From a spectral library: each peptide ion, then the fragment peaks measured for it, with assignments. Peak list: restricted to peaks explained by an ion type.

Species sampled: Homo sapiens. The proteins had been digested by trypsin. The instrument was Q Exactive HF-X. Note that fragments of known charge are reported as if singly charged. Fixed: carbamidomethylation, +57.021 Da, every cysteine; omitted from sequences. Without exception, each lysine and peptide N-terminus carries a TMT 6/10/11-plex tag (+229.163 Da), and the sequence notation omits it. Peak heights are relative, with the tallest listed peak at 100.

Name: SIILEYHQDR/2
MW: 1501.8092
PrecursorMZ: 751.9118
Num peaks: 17
110.071 27 immonium H
136.076 19 immonium Y
158.092 14 y1-NH3
175.119 85 y1
230.170 100 tag ion
289.208 9 a1
317.202 31 b1
402.292 12 a2
543.370 25 b3
656.454 12 b4
718.327 20 y5
743.403 9 precursor-NH3++
785.497 32 b5
948.561 20 b6
960.455 11 y7
1073.535 12 y8
1502.820 94 precursor
Match probability: 0.99

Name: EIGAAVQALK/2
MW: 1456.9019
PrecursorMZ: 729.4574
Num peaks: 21
101.071 23 immonium Q
102.055 7 immonium E
230.170 100 tag ion
242.149 6 int IGA
331.217 14 a1
359.212 38 b1
376.275 37 y1
444.301 9 a2
472.296 13 b2
489.360 12 y2
529.318 12 b3
560.397 14 y3
600.359 13 b4
671.392 17 b5
688.457 9 y4
770.462 12 b6
858.563 6 y6
898.521 10 b7
969.556 9 b8
986.622 9 y8
1099.705 6 y9
Match probability: 0.99

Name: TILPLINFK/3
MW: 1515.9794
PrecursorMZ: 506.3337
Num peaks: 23
120.081 12 immonium F
183.149 5 int LP-CO
199.180 2 int IL-CO
211.144 4 int LP
227.175 2 int IL
228.134 3 int IN
230.170 31 tag ion
303.223 2 a1
331.218 12 b1
376.275 42 y1
416.306 4 a2
426.291 2 b2-H2O
444.302 36 b2
523.344 28 y2
529.392 5 a3
557.386 100 b3
620.360 12 y3-NH3
637.387 37 y3
654.439 13 b4
733.445 3 y4-NH3
739.528 10 a5
750.471 6 y4
767.523 34 b5
Match probability: 0.99